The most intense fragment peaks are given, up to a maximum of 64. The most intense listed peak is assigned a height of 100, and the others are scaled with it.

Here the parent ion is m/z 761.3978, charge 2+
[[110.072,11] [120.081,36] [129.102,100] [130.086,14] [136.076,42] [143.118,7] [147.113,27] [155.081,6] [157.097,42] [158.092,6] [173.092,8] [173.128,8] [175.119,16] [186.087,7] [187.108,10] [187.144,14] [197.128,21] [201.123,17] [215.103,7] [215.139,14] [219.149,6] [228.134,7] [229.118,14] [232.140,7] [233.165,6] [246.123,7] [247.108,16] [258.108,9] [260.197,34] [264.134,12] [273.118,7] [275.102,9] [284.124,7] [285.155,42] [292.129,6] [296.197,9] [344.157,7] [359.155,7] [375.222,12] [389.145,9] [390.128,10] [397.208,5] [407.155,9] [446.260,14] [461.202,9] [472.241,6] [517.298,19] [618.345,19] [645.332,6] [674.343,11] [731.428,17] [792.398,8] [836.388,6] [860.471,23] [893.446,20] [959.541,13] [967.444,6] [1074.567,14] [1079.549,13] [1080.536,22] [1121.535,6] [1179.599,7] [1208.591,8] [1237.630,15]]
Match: GVQYDVELTAADLK [very high, 99%]
Mods: none
Molecular formula: C67H108N16O24
Share of listed intensity explained: 67%
Bonds covered: 12 of 13
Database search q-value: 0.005
Observed mass: 1520.781 Da
Order not shown by the fragments: G1-V2
Annotated peaks:
[[110.072,11][?] [120.081,36][?] [129.102,100][a(2)] [130.086,14][y(1)-NH3] [136.076,42][imm. Y] [143.118,7][?] [147.113,27][y(1)] [155.081,6][internal TA-H2O] [157.097,42][b(2)] [158.092,6][?] [173.092,8][internal TA] [173.128,8][?] [175.119,16][?] [186.087,7][?] [187.108,10][internal DV-CO] [187.144,14][internal LT-CO] [197.128,21][internal LT-H2O] [201.123,17][internal VE-CO] [215.103,7][internal DV] [215.139,14][internal LT] [219.149,6][?] [228.134,7][internal VQ] [229.118,14][internal VE] [232.140,7][?] [233.165,6][?] [246.123,7][?] [247.108,16][?] [258.108,9][internal AAD] [260.197,34][y(2)] [264.134,12][internal QY-CO] [273.118,7][?] [275.102,9][?] [284.124,7][?] [285.155,42][b(3)] [292.129,6][internal QY] [296.197,9][?] [344.157,7][?] [359.155,7][internal TAAD] [375.222,12][y(3)] [389.145,9][?] [390.128,10][?] [397.208,5][?] [407.155,9][internal QYD] [446.260,14][y(4)] [461.202,9][?] [472.241,6][?] [517.298,19][y(5)] [618.345,19][y(6)] [645.332,6][?] [674.343,11][y(12)-H2O++] [731.428,17][y(7)] [792.398,8][?] [836.388,6][?] [860.471,23][y(8)] [893.446,20][?] [959.541,13][y(9)] [967.444,6][?] [1074.567,14][y(10)] [1079.549,13][?] [1080.536,22][?] [1121.535,6][?] [1179.599,7][?] [1208.591,8][?] [1237.630,15][y(11)]]

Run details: The enzyme used for digestion was trypsin. MS2 spectra: HCD, acquired on Q Exactive.